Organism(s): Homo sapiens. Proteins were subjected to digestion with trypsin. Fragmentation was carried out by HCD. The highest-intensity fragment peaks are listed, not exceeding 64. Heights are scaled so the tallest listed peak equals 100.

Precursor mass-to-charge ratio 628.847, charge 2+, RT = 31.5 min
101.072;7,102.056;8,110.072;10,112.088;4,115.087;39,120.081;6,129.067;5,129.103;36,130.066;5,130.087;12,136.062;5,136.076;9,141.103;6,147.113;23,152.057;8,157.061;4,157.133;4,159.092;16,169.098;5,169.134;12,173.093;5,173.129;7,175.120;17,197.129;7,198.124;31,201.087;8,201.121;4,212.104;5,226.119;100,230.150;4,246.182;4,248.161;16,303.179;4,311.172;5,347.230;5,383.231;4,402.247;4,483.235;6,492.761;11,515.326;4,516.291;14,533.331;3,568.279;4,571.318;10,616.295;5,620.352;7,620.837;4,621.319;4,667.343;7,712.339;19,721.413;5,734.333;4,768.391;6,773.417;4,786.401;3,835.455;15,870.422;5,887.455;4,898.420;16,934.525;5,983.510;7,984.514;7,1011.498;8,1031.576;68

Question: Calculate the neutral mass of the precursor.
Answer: The value is 1255.679 Da, the product of (m/z − 1.00728) and 2.

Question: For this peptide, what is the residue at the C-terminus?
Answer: Lysine, symbol K.

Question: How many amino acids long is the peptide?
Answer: The peptide is 12 residues long.

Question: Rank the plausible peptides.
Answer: PQPVNTSSVTVK (confidence 99%)

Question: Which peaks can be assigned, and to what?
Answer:
147.11: y1
246.18: y2
347.23: y3
533.33: y5
721.41: y7
835.46: y8
934.53: y9
1031.58: y10
516.29: y10²⁺
226.12: b2
129.10: y1-H2O
130.09: y1-NH3
515.33: y5-H2O
571.32: y11-H2O²⁺
198.12: a2
169.13: internal-PV-CO
197.13: internal-PV
311.17: internal-PVN
101.07: imm(Q)

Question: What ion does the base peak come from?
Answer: m/z 226.119 corresponds to b2, i.e. the first 2 residues (PQ), charge 1+.

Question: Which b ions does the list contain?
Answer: b2.